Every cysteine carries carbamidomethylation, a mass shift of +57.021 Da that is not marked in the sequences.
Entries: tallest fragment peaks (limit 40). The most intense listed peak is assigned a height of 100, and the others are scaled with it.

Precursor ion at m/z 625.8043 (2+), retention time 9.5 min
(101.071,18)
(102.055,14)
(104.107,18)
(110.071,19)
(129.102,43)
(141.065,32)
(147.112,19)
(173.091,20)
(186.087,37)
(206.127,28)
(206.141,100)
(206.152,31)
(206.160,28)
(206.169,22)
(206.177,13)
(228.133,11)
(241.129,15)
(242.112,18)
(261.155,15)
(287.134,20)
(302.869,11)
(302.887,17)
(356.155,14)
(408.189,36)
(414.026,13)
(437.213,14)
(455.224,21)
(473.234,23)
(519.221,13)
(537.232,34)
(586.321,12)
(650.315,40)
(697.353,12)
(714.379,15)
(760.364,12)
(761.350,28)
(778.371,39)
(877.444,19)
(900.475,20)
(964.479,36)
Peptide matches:
1. GGATSVQIEM[Oxidation]NK (confident, 99%)
Neutral mass: 1249.594 Da; Cleavage: one end was not made by the enzyme; Order not fixed by the main ion series: G1-A3
Peak identities:
(101.071,18) "imm. Q"
(102.055,14) "imm. E"
(104.107,18) "none"
(110.071,19) "none"
(129.102,43) "y1-H2O"
(141.065,32) "none"
(147.112,19) "y1"
(173.091,20) "int(AT)"
(186.087,37) "b3"
(206.127,28) "none"
(206.141,100) "none"
(206.152,31) "none"
(206.160,28) "none"
(206.169,22) "none"
(206.177,13) "none"
(228.133,11) "int(VQ)"
(241.129,15) "none"
(242.112,18) "none"
(261.155,15) "y2"
(287.134,20) "b4"
(302.869,11) "none"
(302.887,17) "none"
(356.155,14) "b5-H2O"
(408.189,36) "y3"
(414.026,13) "none"
(437.213,14) "none"
(455.224,21) "b6-H2O"
(473.234,23) "b6"
(519.221,13) "y4-H2O"
(537.232,34) "y4"
(586.321,12) "y5-CH4SO"
(650.315,40) "y5"
(697.353,12) "b8-NH3"
(714.379,15) "b8"
(760.364,12) "y6-H2O"
(761.350,28) "y6-NH3"
(778.371,39) "y6"
(877.444,19) "y7"
(900.475,20) "y8-CH4SO"
(964.479,36) "y8"

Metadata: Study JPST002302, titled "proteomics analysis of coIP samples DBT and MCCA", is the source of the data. organism=Mus musculus. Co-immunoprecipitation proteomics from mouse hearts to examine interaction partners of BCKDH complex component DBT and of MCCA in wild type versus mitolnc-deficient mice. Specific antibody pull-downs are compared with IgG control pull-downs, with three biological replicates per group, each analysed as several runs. The sample: treatment: anti-MCCA antibody pull-down. The proteins had been digested by trypsin. Instrument: Q Exactive, HCD.